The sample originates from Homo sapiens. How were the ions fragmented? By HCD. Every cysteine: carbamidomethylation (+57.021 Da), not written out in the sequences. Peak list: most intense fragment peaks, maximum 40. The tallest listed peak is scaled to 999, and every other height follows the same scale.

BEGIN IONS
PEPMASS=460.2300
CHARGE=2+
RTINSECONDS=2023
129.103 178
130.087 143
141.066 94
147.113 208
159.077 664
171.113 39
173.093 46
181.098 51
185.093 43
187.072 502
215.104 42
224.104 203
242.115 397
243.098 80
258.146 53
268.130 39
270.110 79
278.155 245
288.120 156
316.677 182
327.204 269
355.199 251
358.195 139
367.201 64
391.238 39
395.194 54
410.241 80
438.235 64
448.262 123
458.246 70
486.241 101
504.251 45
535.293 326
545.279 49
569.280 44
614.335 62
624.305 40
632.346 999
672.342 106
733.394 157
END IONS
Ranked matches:
  DATPSGIMK (fairly confident, 90%)
PTMs: none; Formula: C38H66N10O14S; Intensity explained: 83%; Bond coverage: 7 of 8; Source protein: WD repeat-containing protein 44 (WDR44, Q5JSH3); Location: 878-886; Protein's organism: Homo sapiens; Precursor neutral mass: 918.445 Da; Order not fixed by the main ion series: D1-A2
Assignments: 129.103 y1-H2O, 130.087 y1-NH3, 147.113 y1, 159.077 a2, 171.113 int. GI, 173.093 int. AT, 185.093 int. PS, 187.072 b2, 224.104 int. PSG-H2O, 242.115 int. PSG, 258.146 int. SGI, 270.110 b3-H2O, 278.155 y2, 288.120 b3, 316.677 y6++, 355.199 int. PSGI, 358.195 y7-H2O++, 367.201 y7++, 391.238 y3, 448.262 y4, 486.241 int. PSGIM, 535.293 y5, 614.335 y6-H2O, 624.305 b7-H2O, 632.346 y6, 733.394 y7